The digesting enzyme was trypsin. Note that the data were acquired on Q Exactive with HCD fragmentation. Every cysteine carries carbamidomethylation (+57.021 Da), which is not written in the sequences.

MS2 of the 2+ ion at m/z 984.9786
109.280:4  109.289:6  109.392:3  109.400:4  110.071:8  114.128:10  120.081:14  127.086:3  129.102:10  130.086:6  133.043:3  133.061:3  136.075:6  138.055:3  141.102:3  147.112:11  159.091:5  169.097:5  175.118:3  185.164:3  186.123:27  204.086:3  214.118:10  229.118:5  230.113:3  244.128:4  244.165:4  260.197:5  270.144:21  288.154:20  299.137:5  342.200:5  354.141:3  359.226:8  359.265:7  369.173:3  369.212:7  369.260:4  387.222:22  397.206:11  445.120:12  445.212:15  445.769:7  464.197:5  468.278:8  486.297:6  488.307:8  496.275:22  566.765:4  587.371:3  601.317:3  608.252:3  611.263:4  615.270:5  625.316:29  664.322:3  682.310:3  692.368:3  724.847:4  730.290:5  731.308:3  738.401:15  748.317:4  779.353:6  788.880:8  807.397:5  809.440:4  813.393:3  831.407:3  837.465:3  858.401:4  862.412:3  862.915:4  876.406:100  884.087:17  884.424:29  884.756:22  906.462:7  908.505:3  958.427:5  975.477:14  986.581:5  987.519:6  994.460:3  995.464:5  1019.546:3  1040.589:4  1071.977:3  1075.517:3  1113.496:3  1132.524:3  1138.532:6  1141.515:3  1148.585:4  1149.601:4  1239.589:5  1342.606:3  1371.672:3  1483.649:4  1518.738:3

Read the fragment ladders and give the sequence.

With a charge of 2+, the precursor at m/z 984.9786 amounts to 1967.943 Da as a neutral molecule.

Stepping through the y ions from the C-terminus, beginning from water plus a proton (19.018):
y1 147.112: +128.094 = K
y? 464.197: +317.085 = a stretch that the mass alone does not identify
y? 611.263: +147.066 = F
y? 682.310: +71.047 = A
y? 779.353: +97.043 = P
y? 876.406: +97.053 = P
y? 975.477: +99.071 = V
y? 1138.532: +163.055 = Y
y? 1239.589: +101.057 = T
y? 1483.649: +244.060 = a gap that fits D + E (order open)
The whole peptide (MH+) lies 485.30 above the last y ion, matching a stretch that the mass alone does not identify

b fragments, read from the N-terminus, starting with one proton (1.007):
b? 288.154: +287.147 = a gap that fits M + R, or T + W (order open)
b? 387.222: +99.068 = V
b? 601.317: +214.095 = a gap that fits D + V (order open)
b? 831.407: +230.090 = a gap that fits E + T, or M + V (order open)
b? 994.460: +163.053 = Y

Joining the ladders at b 387.222 and y 1483.649: 99.09 = V
Joining the ladders at b 601.317 and y 1483.649: 115.01 = D
Joining the ladders at b 601.317 and y 1239.589: 129.05 = E

From these steps alone: {287.147}VVDETYVPPAF{317.085}K.

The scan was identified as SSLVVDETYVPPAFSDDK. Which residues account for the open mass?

287.147: SSL, 287.148 by calculation
317.085: SDD, 317.086 by calculation
Whole peptide: calculated 1967.936 Da, measured 1967.943.

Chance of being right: 99%
Peaks accounted for: 120.08 = immonium F | 129.10 = y1-H2O | 130.09 = y1-NH3 | 136.08 = immonium Y | 147.11 = y1 | 244.13 = y2-H2O | 270.14 = b3-H2O | 288.15 = b3 | 359.23 = a4 | 369.21 = b4-H2O | 387.22 = b4 | 464.20 = y4 | 468.28 = b5-H2O | 601.32 = b6 | 611.26 = y5 | 682.31 = y6 | 779.35 = y7 | 813.39 = b8-H2O | 831.41 = b8 | 858.40 = y8-H2O | 876.41 = y8 | 975.48 = y9 | 994.46 = b9 | 1075.52 = b10-H2O | 1138.53 = y10 | 1239.59 = y11 | 1483.65 = y13